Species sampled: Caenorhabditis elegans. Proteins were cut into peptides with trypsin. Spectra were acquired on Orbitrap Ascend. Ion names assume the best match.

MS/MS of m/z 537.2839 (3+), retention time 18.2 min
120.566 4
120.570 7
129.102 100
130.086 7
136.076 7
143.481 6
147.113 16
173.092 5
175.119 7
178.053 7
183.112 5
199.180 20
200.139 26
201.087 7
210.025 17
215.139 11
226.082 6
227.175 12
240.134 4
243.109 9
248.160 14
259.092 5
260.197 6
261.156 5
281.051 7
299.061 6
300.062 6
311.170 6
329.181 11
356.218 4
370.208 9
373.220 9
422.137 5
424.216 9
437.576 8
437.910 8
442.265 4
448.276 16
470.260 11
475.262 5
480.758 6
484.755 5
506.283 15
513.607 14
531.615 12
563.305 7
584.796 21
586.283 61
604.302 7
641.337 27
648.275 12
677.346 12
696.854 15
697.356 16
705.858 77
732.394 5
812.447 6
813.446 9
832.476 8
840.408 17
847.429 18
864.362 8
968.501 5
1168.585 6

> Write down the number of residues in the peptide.
The peptide has 14 residues.

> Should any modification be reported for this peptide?
No, there is none to report.

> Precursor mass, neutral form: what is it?
It comes to 1608.830 Da, via (m/z − 1.00728) × 3.

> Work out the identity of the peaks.
147.11 = y1 +K | 248.16 = y2 +T | 448.28 = y4 +TV | 563.31 = y5 +D | 677.35 = y6 +N | 840.41 = y7 +Y | 968.50 = y8 +K | 484.76 = y8(2+) | 1168.59 = y10 +AE | 584.80 = y10(2+) | 641.34 = y11(2+) +I | 705.86 = y12(2+) +E | 513.61 = y13(3+) +K | 200.14 = b2 +AK | 329.18 = b3 +E | 442.27 = b4 +I | 129.10 = y1-H2O | 130.09 = y1-NH3 | 696.85 = y12-H2O(2+) | 183.11 = b2-NH3 | 311.17 = b3-H2O | 531.62 = p-NH3(3+) | 173.09 = AE-CO internal | 201.09 = AE internal | 136.08 = imm. Y | 697.36 = y12-H2O(2+) isotope

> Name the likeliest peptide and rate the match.
1. AKEIAEKYNDTVTK: confident